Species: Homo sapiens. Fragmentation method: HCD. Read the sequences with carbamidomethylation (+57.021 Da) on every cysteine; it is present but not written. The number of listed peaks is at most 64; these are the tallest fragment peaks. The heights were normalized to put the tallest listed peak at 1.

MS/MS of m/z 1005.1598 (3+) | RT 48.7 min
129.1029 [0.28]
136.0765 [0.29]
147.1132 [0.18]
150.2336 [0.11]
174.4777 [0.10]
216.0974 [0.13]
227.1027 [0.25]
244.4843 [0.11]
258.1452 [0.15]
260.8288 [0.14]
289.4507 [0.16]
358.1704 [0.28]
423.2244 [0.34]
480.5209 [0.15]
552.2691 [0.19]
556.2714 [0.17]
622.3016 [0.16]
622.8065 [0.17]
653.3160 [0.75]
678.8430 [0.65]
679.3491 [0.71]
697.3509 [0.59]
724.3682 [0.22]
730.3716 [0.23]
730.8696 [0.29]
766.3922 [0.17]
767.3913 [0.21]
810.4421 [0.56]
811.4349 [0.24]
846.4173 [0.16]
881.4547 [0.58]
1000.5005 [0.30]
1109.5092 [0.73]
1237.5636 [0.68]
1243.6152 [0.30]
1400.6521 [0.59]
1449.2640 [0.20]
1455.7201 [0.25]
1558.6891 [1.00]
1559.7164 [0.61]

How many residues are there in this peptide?
The peptide has 26 residues.

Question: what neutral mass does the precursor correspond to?
Multiplying (m/z − 1.00728) by 3 gives a neutral mass of 3012.458 Da.

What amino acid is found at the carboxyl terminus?
K, lysine.

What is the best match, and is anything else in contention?
KNDPEILAM[+15.9949]TNLVSAYQNNDITEFEK
Confidence: very strong

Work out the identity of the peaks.
y(1)-H2O at 129.1029, imm(Y) at 136.0765, y(1) at 147.1132, internal-TN at 216.0974, internal-PE at 227.1027, y(2)-H2O at 258.1452, b(3) at 358.1704, y(3) at 423.2244, y(4) at 552.2691, b(10)-H2O^2 at 556.2714, b(11)^2 at 622.3016, b(11)^2+i at 622.8065, y(5) at 653.3160, b(12)^2 at 678.8430, b(6)-H2O at 679.3491, b(6) at 697.3509, y(6) at 766.3922, b(7) at 810.4421, y(9) at 1109.5092, y(10) at 1237.5636, b(11) at 1243.6152, y(11) at 1400.6521, y(13) at 1558.6891

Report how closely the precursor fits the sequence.
Error +6.3 ppm vs. calculated m/z 1005.1535.

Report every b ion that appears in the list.
b3, b6, b7, b11 and b12.